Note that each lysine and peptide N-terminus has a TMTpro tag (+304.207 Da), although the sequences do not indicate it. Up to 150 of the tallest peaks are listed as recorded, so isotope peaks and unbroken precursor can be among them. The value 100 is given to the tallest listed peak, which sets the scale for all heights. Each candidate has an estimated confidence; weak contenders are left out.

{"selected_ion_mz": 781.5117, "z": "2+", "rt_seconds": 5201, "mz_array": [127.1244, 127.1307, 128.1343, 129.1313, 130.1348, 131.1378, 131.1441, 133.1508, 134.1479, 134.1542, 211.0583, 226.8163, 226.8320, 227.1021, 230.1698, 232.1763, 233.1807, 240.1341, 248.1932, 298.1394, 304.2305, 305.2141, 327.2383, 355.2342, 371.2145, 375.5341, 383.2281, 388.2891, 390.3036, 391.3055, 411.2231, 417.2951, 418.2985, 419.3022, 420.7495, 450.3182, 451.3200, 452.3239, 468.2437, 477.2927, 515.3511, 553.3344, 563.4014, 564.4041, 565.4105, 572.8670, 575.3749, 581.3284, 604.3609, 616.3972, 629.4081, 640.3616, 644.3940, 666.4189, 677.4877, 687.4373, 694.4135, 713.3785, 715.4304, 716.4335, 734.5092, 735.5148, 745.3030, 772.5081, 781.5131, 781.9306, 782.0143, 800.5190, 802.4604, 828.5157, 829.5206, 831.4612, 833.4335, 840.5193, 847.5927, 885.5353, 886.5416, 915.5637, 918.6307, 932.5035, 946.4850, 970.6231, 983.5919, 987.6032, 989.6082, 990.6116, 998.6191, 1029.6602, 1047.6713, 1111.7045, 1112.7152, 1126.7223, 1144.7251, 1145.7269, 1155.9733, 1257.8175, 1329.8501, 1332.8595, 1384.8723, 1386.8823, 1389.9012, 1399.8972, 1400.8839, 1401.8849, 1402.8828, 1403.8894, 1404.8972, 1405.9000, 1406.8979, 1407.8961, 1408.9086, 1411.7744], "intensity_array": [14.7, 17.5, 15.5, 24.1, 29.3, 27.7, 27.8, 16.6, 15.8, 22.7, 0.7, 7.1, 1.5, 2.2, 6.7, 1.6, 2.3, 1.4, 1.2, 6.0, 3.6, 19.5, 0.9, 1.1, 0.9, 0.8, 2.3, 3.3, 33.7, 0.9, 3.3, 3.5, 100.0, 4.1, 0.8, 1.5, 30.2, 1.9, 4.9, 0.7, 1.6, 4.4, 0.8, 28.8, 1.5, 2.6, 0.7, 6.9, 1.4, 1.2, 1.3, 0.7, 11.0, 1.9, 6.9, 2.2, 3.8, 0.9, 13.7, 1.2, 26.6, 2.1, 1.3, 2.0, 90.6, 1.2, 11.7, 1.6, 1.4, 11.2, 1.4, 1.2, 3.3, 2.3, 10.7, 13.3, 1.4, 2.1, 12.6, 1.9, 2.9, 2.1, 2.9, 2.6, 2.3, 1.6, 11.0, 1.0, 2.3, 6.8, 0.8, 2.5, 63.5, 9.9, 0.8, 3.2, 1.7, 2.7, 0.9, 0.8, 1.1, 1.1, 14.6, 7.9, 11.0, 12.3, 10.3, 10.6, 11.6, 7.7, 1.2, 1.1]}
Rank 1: LPEALGILK
Conf.: 99%
Theoretical neutral mass: 1561.0100 Da
Matched intensity: 81%
Bond coverage: 8 of 8
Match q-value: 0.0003
Protein: Uncharacterized protein (Bd3119, Q6MIN4)
Position in protein: 494-502
Order taken from the database: none
Labelled peaks: 418.30 b1 | 781.51 parent++ | 1144.73 y8 | 390.30 a1 | 451.32 y1 | 130.13 reporter | 564.40 y2 | 131.14 reporter | 131.14 reporter | 734.51 y4 | 129.13 reporter | 134.15 reporter | 305.21 tag ion | 127.13 reporter | 133.15 reporter | 134.15 reporter | 128.13 reporter | 127.12 reporter | 715.43 b4 | 885.54 b6 | 918.63 y6 | 782.01 parent++ M+1 | 828.52 b5 | 644.39 b3 | 998.62 b7 | 847.59 y5 | 1145.73 y8 M+1 | 581.33 int PEALGI | 677.49 y3 | 1111.70 b8 | 298.14 int PEA | 468.24 int PEALG | 419.30 b1 M+1 | 411.22 int PEAL | 572.87 y8++ | 1126.72 y8-H2O | 1047.67 y7 | 227.10 int PE | 687.44 a4 | 735.51 y4 M+1 | 970.62 a7 | 772.51 parent-H2O++ | 452.32 y1 M+1 | 800.52 a5 | 515.35 b2 | 565.41 y2 M+1 | 886.54 b6 M+1 | 829.52 b5 M+1 | 716.43 b4 M+1 | 616.40 a3 | 355.23 int ALGI | 1029.66 y7-H2O | 391.31 a1 M+1 | 1112.72 b8 M+1

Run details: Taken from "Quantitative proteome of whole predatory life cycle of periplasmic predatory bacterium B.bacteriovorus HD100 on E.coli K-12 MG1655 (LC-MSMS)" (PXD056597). Sample: Bdellovibrio bacteriovorus HD100. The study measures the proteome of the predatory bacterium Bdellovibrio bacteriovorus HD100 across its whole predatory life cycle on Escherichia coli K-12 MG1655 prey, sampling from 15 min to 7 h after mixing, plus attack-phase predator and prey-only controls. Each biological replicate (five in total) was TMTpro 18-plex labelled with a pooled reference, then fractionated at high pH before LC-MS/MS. Sample conditions: strain: HD100 and K-12 MG1655; material: cell pellet; genotype: wild type; medium: Ca/HEPES buffer. Protease for the digest: trypsin. Instrument of acquisition: Orbitrap Fusion Lumos.